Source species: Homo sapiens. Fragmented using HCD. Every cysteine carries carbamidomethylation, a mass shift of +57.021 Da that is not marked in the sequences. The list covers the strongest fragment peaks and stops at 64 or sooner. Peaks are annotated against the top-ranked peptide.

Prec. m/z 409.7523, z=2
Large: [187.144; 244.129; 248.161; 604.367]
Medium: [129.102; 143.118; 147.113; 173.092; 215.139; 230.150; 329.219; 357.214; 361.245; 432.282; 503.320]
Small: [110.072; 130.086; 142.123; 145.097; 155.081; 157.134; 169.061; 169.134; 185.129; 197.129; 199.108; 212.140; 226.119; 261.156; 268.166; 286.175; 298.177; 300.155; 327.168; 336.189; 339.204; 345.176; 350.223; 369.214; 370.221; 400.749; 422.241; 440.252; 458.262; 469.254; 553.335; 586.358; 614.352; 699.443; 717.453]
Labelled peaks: [(129.102, "y_1-H2O"), (130.086, "y_1-NH3"), (145.097, "internal-TA-CO"), (147.113, "y_1"), (155.081, "internal-TA-H2O"), (157.134, "internal-AI-CO"), (173.092, "internal-TA"), (185.129, "internal-AI"), (187.144, "a_2"), (197.129, "b_2-H2O"), (215.139, "b_2"), (226.119, "internal-TAA-H2O"), (230.150, "y_2-H2O"), (244.129, "internal-TAA"), (248.161, "y_2"), (268.166, "internal-LTA-H2O"), (286.175, "internal-LTA"), (298.177, "b_3-H2O"), (350.223, "y_7-H2O(2+)"), (357.214, "internal-LTAA"), (361.245, "y_3"), (369.214, "b_4-H2O"), (400.749, "precursor-H2O(2+)"), (432.282, "y_4"), (440.252, "b_5-H2O"), (458.262, "b_5"), (503.320, "y_5"), (553.335, "b_6-H2O"), (586.358, "y_6-H2O"), (604.367, "y_6"), (699.443, "y_7-H2O"), (717.453, "y_7")]
Rank 1: TLTAAITK, high
Molecular formula: C36H67N9O12
Calculated monoisotopic mass: 817.4909 Da
Mass error: -1.1 ppm
From protein: Elongation factor Tu, mitochondrial (TUFM, P49411)
Position in protein: 75-82
Measured neutral mass: 817.490 Da
Stretches of unproven order: none